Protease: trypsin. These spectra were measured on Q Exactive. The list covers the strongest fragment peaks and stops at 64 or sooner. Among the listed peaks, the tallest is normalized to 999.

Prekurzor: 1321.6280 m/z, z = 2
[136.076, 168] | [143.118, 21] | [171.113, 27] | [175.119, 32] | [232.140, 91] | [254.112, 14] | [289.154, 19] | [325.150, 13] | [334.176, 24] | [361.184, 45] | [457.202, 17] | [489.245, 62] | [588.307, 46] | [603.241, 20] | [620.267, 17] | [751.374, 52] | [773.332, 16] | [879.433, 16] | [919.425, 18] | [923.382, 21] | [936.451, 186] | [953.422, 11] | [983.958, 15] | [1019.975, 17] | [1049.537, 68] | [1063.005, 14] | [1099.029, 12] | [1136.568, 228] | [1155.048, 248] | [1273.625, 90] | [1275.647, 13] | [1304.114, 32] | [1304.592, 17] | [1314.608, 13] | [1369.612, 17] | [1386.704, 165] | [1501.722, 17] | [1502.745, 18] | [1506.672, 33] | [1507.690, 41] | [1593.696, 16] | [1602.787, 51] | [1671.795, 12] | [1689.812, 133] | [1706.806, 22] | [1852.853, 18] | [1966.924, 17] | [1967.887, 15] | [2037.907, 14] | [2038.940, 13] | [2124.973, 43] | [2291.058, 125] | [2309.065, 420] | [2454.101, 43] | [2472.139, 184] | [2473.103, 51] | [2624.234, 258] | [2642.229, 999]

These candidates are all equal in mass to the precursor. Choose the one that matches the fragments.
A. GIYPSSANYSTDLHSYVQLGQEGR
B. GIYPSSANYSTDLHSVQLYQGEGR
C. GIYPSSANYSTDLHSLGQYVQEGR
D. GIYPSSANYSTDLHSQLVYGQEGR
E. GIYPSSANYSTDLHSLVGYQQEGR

GIYPSSANYSTDLHSLGQYVQEGR, candidate C. Matches (b and y ions) = 26 for A, 25 for B, 30 for C, 26 for D and 28 for E.

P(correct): 99%
Annotated peaks: 136.08: imm Y, 143.12: a2, 171.11: b2, 175.12: y1, 232.14: y2, 334.18: b3, 361.18: y3, 457.20: internal PSSAN, 489.25: y4, 588.31: y5, 620.27: internal PSSANY, 751.37: y6, 773.33: b8-NH3, 879.43: y7, 919.43: y8-NH3, 936.45: y8, 953.42: b9, 983.96: y17(2+), 1049.54: y9, 1063.01: y19(2+), 1136.57: y10, 1155.05: y21(2+), 1273.63: y11, 1369.61: b13, 1386.70: y12, 1501.72: y13, 1506.67: b14, 1593.70: b15, 1602.79: y14, 1671.80: y15-H2O, 1689.81: y15, 1706.81: b16, 1852.85: y16, 1966.92: y17, 2037.91: b19-NH3, 2124.97: y19, 2291.06: y21-H2O, 2309.07: y21, 2454.10: y22-H2O, 2472.14: y22, 2642.23: precursor